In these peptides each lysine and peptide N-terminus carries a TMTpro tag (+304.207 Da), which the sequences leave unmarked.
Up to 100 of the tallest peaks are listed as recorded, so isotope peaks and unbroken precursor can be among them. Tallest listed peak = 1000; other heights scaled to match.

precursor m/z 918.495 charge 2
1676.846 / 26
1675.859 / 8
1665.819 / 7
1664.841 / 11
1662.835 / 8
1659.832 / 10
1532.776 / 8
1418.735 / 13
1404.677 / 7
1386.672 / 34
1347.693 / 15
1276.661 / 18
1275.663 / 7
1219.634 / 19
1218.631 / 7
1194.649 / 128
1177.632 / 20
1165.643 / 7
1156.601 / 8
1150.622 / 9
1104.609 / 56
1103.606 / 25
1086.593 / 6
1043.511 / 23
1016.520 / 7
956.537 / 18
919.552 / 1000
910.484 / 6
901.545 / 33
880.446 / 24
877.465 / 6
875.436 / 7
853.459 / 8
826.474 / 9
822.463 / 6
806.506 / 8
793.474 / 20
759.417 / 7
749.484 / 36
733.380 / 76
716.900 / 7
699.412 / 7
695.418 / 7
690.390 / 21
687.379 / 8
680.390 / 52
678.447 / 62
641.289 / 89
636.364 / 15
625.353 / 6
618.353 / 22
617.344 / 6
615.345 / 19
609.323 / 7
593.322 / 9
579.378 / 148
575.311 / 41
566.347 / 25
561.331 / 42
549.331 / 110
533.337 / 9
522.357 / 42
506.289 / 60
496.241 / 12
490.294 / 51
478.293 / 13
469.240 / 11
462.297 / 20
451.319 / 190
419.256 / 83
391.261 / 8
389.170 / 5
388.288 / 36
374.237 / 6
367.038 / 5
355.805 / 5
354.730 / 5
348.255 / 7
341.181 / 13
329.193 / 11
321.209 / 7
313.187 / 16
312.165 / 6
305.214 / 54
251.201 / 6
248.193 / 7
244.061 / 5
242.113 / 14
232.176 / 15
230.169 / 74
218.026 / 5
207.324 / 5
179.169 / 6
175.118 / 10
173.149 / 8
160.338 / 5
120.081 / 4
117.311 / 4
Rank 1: NAAGN[+0.9840]FYINDK (high, 99%)
Elemental formula: C70[13C]14H128N16[15N]4O25; Backbone bonds with an ion: 10 of 10; Source protein: Delta-1-pyrroline-5-carboxylate dehydrogenase, mitochondrial (Aldh4a1, Q8CHT0); Measured neutral mass: 1834.975 Da; Order not shown by the fragments: none
Identified fragments: 451.319 y1+, 419.256 b1+, 733.380 b5+, 305.214 whole tag, 680.390 y3+, 490.294 b2+, 561.331 b3+, 566.347 y2+, 1103.606 y6+, 880.446 b6+, 1043.511 b7+, 618.353 b4+, 793.474 y4+, 462.297 a2+, 956.537 y5+, 533.337 a3+, 1156.601 b8+, 391.261 a1+, 1275.663 y8+, 1218.631 y7+, 120.081 F immonium

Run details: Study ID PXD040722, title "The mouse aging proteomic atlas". Sampled organism(s): Mus musculus. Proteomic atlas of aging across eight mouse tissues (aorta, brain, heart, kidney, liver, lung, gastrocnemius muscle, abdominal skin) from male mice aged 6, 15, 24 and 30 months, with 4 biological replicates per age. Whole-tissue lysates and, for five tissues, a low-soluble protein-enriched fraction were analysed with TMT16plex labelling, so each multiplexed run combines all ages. Sample conditions: strain: C57BL/6J; genotype: wild type; mixed in run: ages 6, 15, 24 and 30 months. Cleavage enzyme: trypsin. For these measurements the instrument was Orbitrap Fusion Lumos.